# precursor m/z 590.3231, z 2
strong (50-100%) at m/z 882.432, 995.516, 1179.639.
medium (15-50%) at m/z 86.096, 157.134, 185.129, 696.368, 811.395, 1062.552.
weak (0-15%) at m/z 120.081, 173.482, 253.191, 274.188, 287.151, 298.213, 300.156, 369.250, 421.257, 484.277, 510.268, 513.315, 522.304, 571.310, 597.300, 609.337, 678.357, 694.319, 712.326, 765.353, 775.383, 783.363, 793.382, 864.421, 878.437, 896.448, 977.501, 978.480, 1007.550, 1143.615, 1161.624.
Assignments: y(2) +RV at 274.188; y(3) +F at 421.257; y(4) +T at 522.304; y(5) +S at 609.337; y(6) +S at 696.368; y(7) +D at 811.395; y(8) +A at 882.432; y(9) +I at 995.516; b(2) +AI at 185.129; b(3) +I at 298.213; b(4) +A at 369.250; b(5) +D at 484.277; b(6) +S at 571.310; b(10) at 1062.552; y(6)-H2O at 678.357; y(7)-H2O at 793.382; y(8)-H2O at 864.421; y(9)-H2O at 977.501; a(2) at 157.134; prec at 1179.639; IAD internal at 300.156; Imm-L/I at 86.096; Imm-F at 120.081
Putative peptide: AIIADSSTFRV, 0.99
Modifications: none
Elemental formula: C52H86N14O17
Matched intensity: 90%
Source protein: Eukaryotic translation initiation factor 4 gamma 3 (EIF4G3, O43432)
Location: 1474-1484
Observed mass: 1178.632 Da
Residues the ladder does not order: A1-I2

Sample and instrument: The specimen is from Homo sapiens. Recorded for this sample: run type: fraction series; strain: SK-N-MC expressing HLA-A*02:01; material: cells; health: Ewing sarcoma; treatment: untreated; extract: HLA class I peptides (bb7.2 immunoprecipitation); fraction: 2. Enzyme field: none; sample not digested. MS used: Orbitrap Fusion.